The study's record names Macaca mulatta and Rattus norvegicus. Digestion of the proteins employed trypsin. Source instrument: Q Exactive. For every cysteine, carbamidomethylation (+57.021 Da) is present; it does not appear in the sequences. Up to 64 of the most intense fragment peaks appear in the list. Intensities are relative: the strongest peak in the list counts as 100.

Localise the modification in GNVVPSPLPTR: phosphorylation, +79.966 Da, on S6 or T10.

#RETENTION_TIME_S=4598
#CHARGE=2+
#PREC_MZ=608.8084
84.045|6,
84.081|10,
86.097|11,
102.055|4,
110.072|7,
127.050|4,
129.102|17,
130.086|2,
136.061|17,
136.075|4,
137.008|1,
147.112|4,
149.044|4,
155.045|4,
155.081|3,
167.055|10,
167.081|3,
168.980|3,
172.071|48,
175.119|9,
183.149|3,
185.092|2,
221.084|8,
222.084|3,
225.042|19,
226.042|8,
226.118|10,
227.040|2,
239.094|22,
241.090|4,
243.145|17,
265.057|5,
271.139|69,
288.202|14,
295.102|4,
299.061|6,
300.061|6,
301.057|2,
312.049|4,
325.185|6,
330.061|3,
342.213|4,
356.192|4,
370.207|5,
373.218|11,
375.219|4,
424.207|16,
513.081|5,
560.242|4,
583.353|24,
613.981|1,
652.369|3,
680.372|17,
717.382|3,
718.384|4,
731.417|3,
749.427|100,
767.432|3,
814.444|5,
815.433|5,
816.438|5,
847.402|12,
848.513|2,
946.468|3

It is S6, and not T10, that fits y3 at 373.218 and y5 at 583.353. S6 is the site: GNVVPS(ph)PLPTR.

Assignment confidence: 99%
Interpreted peaks: 175.119 y1, 373.218 y3, 583.353 y5, 847.402 y7, 424.207 y7²⁺, 946.468 y8, 172.071 b2, 271.139 b3, 370.207 b4, 356.192 y3-NH3, 652.369 y6-H3PO4, 749.427 y7-H3PO4, 375.219 y7-H3PO4²⁺, 155.045 b2-NH3, 243.145 a3, 342.213 a4, 265.057 internal-PS(ph), 86.097 immonium L/I